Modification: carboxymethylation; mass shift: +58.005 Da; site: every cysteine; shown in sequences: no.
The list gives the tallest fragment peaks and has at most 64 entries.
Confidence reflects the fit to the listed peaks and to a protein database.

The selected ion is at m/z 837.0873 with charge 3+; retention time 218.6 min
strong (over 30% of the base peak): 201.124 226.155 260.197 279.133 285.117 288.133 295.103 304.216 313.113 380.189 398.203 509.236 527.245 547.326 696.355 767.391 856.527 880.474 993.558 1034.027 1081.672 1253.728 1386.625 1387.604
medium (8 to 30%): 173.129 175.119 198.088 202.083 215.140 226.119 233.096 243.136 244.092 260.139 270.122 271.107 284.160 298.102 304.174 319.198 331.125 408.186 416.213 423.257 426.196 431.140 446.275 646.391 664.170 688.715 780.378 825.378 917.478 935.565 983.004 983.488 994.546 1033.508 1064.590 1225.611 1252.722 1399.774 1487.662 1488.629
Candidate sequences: {"EGGSITMTCTAFGNPKPIVTWLK": "secure"}
Formula: C112H177N27O34S2
Calculated monoisotopic mass: 2508.2393 Da
Backbone bonds with an ion: 12 of 22
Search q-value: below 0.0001
Order not shown by the fragments: E1-G3, T8-F12, G13-N14, P15-K16, P17-I18, L22-K23
Annotation: 260.197 is y2 | 446.275 is y3 | 547.326 is y4 | 646.391 is y5 | 856.527 is y7 | 1081.672 is y9 | 1252.722 is y11 | 917.478 is y16 2+ | 983.004 is y17 2+ | 1033.508 is y18 2+ | 244.092 is b3 | 331.125 is b4 | 313.113 is b4-H2O | 426.196 is b5-H2O | 527.245 is b6-H2O | 202.083 is int. GGS | 1253.728 is y11 M+1

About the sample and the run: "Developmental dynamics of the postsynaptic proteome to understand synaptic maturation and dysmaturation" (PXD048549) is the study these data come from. Organisms in this study: Callithrix jacchus and Mus musculus. Protease: trypsin. The measurements used Q Exactive HF-X as the mass spectrometer and HCD for fragmentation.